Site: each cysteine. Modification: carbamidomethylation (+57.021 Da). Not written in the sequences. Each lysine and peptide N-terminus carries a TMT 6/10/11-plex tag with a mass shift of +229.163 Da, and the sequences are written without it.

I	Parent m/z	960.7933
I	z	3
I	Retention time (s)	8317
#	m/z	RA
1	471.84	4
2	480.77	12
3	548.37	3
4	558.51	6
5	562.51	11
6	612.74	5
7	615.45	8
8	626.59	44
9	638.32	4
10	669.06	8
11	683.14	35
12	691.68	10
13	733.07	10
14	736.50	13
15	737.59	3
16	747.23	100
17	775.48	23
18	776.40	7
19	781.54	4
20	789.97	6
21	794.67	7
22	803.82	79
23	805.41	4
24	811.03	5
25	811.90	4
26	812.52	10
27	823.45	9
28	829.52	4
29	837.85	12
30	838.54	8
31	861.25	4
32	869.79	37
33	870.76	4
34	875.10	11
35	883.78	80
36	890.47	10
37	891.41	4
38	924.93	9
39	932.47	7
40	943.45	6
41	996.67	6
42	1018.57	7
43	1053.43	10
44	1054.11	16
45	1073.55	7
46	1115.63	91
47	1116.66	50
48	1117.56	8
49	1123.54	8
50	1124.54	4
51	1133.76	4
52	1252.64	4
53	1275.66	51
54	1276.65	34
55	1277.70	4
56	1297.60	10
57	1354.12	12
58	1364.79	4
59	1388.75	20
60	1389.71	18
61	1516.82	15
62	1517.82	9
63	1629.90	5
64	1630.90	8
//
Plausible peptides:
  DYVESHYQLQLCPGADCPMVIR	0.99
Chemical formula: C122[13C]4H195N32[15N]O38S3; Theoretical neutral mass: 2879.3607 Da; Share of listed intensity explained: 77%; Backbone bonds with an ion: 14 of 21; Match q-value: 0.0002; Taxon: Homo sapiens
Interpreted peaks: b6 2+ at 480.77, y10 2+ at 558.51, b7 2+ at 562.51, y5 at 615.45, b8 2+ at 626.59, y11 2+ at 638.32, b9 2+ at 683.14, b4 at 736.50, b4 M+1 at 737.59, b10 2+ at 747.23, y6 at 775.48, y6 M+1 at 776.40, b11-H2O 2+ at 794.67, b11 2+ at 803.82, b5-H2O at 805.41, b5 at 823.45, b12 2+ at 883.78, y7 at 890.47, y7 M+1 at 891.41, y9 at 1018.57, b16 2+ at 1053.43, y10 at 1115.63, y10 M+1 at 1116.66, b7 at 1123.54, b17 2+ at 1133.76, y11 at 1275.66, y11 M+1 at 1276.65, b21 2+ at 1354.12, b9 at 1364.79, y12 at 1388.75, y12 M+1 at 1389.71, y13 at 1516.82, y13 M+1 at 1517.82, y14 at 1629.90

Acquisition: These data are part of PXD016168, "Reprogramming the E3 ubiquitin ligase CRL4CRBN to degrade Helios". This one is from Homo sapiens. Sample details: run type: fraction series; strain: Jurkat; material: cells; health: T-cell acute lymphoblastic leukemia cell line; time: 4 hours; tmt channels: vehicle (DMSO) x3, ALV1 1 µM, ALV2 1 µM; fraction: 16. Proteins were cut into peptides with trypsin. Instrument = Orbitrap Fusion Lumos; fragmentation = CID. MS2 resolution: low (0.5 m/z tolerance).